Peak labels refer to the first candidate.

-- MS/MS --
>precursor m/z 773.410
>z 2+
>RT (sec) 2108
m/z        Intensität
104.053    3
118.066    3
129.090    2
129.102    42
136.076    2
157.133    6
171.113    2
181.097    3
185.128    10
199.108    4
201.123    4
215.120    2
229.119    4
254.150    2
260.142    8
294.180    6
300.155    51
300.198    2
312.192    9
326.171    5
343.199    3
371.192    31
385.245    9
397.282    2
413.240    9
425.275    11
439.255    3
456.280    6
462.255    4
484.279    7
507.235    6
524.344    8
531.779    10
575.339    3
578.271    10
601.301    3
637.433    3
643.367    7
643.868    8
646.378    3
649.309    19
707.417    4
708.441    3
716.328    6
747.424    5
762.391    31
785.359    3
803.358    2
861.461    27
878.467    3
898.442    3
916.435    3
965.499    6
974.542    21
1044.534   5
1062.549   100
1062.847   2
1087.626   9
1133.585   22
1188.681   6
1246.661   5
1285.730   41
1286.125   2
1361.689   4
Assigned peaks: 104.053 immonium M | 129.102 y1-H2O | 157.133 a2 | 185.128 b2 | 300.155 b3 | 371.192 internal ADLA | 385.245 a4 | 413.240 b4 | 456.280 a5 | 462.255 y4 | 484.279 b5 | 531.779 y10^2 | 575.339 y5 | 601.301 internal PSMTAL | 646.378 y6 | 747.424 y7 | 878.467 y8 | 965.499 y9 | 1044.534 y10-H2O | 1062.549 y10 | 1133.585 y11 | 1246.661 y12 | 1361.689 y13
Possible peptides: {"IADLAPSMTALDSIK": 0.90}
Molecular formula: C67H116N16O23S | Monoisotopic mass: 1544.8120 Da | Bonds covered: 10 of 14 | From protein: Uncharacterized protein (Amuc_0513, B2UNY1) | Protein's organism: Akkermansia muciniphila
Likely co-fragmented peptide: MKPTLLVLAAGMGSR (2+), giving 260.142 b2 | 507.235 y5 | 578.271 y6 | 649.309 y7 | 762.391 y8 | 861.461 y9 | 974.542 y10 | 1087.626 y11 | 1188.681 y12 | 1285.730 y13

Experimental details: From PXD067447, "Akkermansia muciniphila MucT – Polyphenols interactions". The sample is from Akkermansia muciniphila ATCC BAA-835. Sample details: strain: MucT (ATCC BAA-835); material: cells; medium: basal medium; treatment: vehicle control; time: 21 h. Proteolytic enzyme: trypsin. The peptide ions were fragmented by HCD; the mass spectrometer was Orbitrap Exploris 480.